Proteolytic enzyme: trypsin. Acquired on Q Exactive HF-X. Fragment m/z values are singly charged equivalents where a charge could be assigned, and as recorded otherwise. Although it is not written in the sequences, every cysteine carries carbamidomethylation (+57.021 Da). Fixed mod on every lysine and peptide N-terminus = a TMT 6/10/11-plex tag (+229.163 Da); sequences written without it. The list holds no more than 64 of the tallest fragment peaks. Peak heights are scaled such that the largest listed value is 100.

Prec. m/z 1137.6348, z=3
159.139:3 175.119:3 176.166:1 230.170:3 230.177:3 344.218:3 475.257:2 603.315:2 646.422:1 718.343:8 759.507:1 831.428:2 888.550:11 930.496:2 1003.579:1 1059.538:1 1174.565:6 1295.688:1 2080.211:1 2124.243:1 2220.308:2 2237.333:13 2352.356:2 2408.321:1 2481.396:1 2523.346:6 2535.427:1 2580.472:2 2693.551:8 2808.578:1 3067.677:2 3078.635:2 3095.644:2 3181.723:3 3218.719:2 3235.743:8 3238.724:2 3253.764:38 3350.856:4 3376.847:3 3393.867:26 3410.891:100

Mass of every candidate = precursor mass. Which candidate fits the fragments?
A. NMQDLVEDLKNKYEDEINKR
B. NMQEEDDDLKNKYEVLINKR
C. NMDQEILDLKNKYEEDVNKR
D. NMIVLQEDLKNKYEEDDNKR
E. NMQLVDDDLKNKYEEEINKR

Select A (NMQDLVEDLKNKYEDEINKR). Per candidate, the matched b and y ions number 24 for A, 8 for B, 7 for C, 6 for D and 12 for E.

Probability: 99%
Peak identities: 3410.891 = p, 2237.333 = y12, 888.550 = y5, 718.343 = b4, 2693.551 = y16, 2523.346 = b15, 1174.565 = b8, 230.170 = whole tag, 344.218 = b1, 175.119 = y1, 2352.356 = y13, 831.428 = b5, 475.257 = b2, 930.496 = b6, 3067.677 = y19, 2220.308 = y12-NH3, 2580.472 = y15, 603.315 = b3, 759.507 = y4, 1003.579 = y6, 2124.243 = y11, 2408.321 = b14, 2481.396 = y14, 1295.688 = y8, 1059.538 = b7, 2808.578 = y17, 646.422 = y3